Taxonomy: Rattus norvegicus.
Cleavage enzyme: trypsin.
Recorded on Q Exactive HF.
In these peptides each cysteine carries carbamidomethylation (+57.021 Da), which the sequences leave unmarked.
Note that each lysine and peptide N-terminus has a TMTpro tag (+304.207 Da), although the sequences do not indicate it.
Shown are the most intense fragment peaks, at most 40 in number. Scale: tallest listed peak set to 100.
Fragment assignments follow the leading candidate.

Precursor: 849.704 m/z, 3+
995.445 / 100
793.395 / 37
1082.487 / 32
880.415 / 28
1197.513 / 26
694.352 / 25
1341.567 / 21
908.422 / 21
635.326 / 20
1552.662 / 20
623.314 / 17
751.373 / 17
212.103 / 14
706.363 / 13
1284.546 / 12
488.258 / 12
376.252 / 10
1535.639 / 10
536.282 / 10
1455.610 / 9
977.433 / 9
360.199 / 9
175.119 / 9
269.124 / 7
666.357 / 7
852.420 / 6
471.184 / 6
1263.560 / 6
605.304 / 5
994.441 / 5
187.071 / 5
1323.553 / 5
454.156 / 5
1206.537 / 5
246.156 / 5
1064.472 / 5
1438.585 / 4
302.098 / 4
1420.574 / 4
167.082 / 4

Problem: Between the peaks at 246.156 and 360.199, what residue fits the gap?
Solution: The match is asparagine (N): gap 114.043, residue mass 114.043.

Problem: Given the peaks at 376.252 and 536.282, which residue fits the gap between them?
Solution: The spacing comes out at 160.030. That corresponds to cysteine (C) with carbamidomethylation, residue mass 160.031.

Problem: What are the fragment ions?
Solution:
- y1, 175.12
- y2, 246.16
- y3, 360.20
- y4, 488.26
- y5, 635.33
- y6, 706.36
- y7, 793.40
- y8, 908.42
- y10, 1082.49
- y11, 1197.51
- y12, 1284.55
- y13, 1341.57
- y14, 1455.61
- b1, 376.25
- b2, 536.28
- b3, 623.31
- b4, 694.35
- b5, 751.37
- b6, 880.42
- b7, 995.45
- b9, 1206.54
- b10, 1263.56
- b13, 1552.66
- y10-H2O, 1064.47
- y13-H2O, 1323.55
- y14-NH3, 1438.59
- b3-H2O, 605.30
- b7-H2O, 977.43
- a4, 666.36
- a6, 852.42
- internal GE, 187.07
- internal PN, 212.10
- internal PNG, 269.12
- internal GED, 302.10
- internal PNGSD, 471.18

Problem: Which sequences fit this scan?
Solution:
1. ACSAGEDPNGSDSSDSAFQNAR	0.99

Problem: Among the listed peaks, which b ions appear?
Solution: b1, b2, b3, b4, b5, b6, b7, b9, b10 and b13.

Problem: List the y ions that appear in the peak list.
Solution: y1, y2, y3, y4, y5, y6, y7, y8, y10, y11, y12, y13 and y14.

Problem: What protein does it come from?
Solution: Prickle planar cell polarity protein 2 (Prickle2, A0ABK0LLG8), residues 309 to 330.

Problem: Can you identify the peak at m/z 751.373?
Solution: The ion observed at m/z 751.373 is b5. It represents the first 5 residues (ACSAG), charge 1+.